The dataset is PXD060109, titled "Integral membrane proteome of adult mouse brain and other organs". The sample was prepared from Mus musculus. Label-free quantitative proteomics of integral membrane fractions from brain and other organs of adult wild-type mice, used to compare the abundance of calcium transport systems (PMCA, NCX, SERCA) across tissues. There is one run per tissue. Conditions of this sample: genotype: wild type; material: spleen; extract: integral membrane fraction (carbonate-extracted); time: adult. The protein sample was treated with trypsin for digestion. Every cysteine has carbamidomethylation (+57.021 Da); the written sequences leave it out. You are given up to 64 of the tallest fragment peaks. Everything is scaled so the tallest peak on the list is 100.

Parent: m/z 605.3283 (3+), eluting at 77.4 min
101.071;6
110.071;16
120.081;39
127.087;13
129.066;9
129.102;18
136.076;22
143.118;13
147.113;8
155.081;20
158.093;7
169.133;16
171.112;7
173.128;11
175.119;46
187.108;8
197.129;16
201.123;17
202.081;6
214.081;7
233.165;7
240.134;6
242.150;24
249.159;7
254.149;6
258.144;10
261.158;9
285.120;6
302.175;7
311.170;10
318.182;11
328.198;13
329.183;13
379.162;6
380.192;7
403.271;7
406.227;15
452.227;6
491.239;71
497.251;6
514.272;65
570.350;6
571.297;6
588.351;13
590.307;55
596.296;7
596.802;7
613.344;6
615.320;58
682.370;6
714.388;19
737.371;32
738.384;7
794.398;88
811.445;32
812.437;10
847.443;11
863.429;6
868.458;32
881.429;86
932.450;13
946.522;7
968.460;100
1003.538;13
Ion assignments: y4+ = 514.272, y5+ = 615.320, y1+ = 175.119, imm. F = 120.081, y8+ = 868.458, y7+ = 811.445, imm. Y = 136.076, y6+ = 714.388, imm. H = 110.071, y7++ = 406.227, b9+ = 1003.538, b7+ = 847.443, b8+ = 946.522, y1-NH3+ = 158.093, int(VGP) = 254.149, y4-NH3+ = 497.251, b5+ = 613.344, imm. Q = 101.071
First choice: KYHALFSVGPVTPNQR
Estimated confidence: 0.99
Not ruled out: none found
Modified residues: none
Calculated mass: 1812.9635 Da
Error: -0.2 ppm
Order taken from the database: K1-L5, F6-S7, P13-Q15